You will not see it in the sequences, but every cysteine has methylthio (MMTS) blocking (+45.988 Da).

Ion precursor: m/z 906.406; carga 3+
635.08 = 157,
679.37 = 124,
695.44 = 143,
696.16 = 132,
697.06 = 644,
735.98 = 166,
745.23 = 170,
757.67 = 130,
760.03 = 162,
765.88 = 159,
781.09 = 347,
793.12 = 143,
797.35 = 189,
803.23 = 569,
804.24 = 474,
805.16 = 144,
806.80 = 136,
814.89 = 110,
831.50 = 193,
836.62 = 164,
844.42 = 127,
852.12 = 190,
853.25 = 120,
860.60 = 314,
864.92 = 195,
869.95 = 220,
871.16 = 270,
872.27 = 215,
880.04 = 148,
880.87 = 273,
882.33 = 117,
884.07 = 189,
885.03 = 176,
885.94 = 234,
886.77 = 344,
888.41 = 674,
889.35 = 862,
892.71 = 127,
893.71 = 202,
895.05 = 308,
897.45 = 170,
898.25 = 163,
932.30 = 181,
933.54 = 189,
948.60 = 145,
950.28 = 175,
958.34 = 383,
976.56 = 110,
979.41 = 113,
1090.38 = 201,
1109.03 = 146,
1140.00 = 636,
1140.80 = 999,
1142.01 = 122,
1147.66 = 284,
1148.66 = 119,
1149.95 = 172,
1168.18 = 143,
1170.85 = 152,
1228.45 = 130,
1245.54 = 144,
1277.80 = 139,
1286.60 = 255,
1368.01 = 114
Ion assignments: none
Match: no confident match
Measured neutral mass: 2716.196 Da

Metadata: Organisms in this study: Caenorhabditis elegans and Homo sapiens. Recorded for this sample: material: whole worms; extract: anti-HA immunoprecipitate; method: Orbitrap Fusion, CID ion trap. Protease used: trypsin. Fragmentation | CID. MS2 resolution: low (0.5 m/z tolerance).